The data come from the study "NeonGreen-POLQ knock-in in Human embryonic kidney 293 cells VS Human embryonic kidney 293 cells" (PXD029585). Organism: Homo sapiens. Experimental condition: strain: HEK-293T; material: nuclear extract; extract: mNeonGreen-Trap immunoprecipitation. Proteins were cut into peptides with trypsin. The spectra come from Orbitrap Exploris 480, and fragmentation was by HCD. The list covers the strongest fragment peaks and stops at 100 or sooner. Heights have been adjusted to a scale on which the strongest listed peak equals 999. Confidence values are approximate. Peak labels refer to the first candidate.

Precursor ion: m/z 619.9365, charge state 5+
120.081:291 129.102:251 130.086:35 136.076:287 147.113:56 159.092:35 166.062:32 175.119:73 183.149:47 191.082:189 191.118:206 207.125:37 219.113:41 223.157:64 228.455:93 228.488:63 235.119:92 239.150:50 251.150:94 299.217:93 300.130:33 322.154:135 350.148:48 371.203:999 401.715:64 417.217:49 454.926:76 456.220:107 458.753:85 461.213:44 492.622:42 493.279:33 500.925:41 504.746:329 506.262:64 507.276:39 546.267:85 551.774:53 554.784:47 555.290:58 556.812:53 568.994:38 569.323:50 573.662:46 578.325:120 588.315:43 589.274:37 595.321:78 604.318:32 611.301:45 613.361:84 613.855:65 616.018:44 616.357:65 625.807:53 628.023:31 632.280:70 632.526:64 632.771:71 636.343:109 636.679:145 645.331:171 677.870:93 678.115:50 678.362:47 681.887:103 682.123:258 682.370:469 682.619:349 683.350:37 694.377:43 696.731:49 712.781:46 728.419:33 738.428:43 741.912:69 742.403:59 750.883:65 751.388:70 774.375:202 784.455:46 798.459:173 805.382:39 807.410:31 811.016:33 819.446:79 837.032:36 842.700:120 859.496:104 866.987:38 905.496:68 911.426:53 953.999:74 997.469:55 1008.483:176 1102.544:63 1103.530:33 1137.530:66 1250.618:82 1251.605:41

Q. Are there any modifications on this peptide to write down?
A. None.

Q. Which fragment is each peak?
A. b3 371.203; y8^2 504.746; b2-NH3^2 120.081; y6 774.375; y8 1008.483; b14^2 798.459; y5 645.331; y16^3 isotope 636.679; b15^3 578.325; y16^3 636.343; y7^2 456.220; y4 546.267; y10 1250.618; b10^2 595.321; y16^2 953.999; y1 175.119; y12^2 isotope 751.388; b13^2 741.912; y15^2 905.496; y9 1137.530; b16^3 isotope 616.357; y12^2 750.883; y10^2 625.807; y7 911.426; b2-NH3 239.150; b18^3 696.731; y3 417.217; b16^3 616.018; y12^3 500.925; b15^2 866.987; int HIIE 493.279; y13^2 807.410

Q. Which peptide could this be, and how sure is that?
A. VRDPREPKPNPPVLHIIEPHEVEQNR
How sure: 99%

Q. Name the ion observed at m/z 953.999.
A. At m/z 953.999 the ion is y16^2, which denotes the last 16 residues (PPVLHIIEPHEVEQNR), charge 2+.

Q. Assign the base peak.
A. The ion observed at m/z 371.203 is b3. It represents the first 3 residues (VRD), charge 1+.

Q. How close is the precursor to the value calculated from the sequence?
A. Theory gives m/z 619.9358; the error is then +1.2 ppm.